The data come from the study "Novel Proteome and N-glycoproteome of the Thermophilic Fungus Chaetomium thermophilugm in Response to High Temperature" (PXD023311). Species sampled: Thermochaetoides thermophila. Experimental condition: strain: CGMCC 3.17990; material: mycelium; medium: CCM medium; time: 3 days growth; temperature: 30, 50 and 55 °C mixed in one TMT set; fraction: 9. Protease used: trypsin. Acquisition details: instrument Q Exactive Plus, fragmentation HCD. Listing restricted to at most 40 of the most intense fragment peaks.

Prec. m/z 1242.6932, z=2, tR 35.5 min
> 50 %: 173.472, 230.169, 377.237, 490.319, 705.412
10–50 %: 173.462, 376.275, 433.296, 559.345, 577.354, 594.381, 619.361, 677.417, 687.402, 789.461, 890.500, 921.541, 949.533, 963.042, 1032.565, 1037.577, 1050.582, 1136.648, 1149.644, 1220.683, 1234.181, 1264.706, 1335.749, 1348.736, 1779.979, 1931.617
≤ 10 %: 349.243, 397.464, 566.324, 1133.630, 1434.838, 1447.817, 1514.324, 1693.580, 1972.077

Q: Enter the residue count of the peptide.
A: The peptide is 18 residues long.

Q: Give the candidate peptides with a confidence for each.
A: [TMT6plex]-FLSQPFTVAQVFTGIE[Carbamidomethyl]GK[TMT6plex]
Probability correct: 90%

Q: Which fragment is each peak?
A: 230.17 (intact tag); 349.24 (a1); 376.28 (y1); 377.24 (b1); 433.30 (y2); 490.32 (b2); 559.35 (b3-H2O); 577.35 (b3); 619.36 (y3); 677.42 (a4); 687.40 (b4-H2O); 705.41 (b4); 789.46 (y5); 890.50 (y6); 921.54 (a6); 949.53 (b6); 1032.57 (b7-H2O); 1037.58 (y7); 1050.58 (b7); 1136.65 (y8); 1149.64 (b8); 1220.68 (b9); 1234.18 (precursor-NH3^2+); 1264.71 (y9); 1335.75 (y10); 1348.74 (b10); 1447.82 (b11); 1779.98 (y14)

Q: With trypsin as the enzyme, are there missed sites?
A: No site was missed.

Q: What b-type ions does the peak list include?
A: b1, b2, b3, b4, b6, b7, b8, b9, b10 and b11.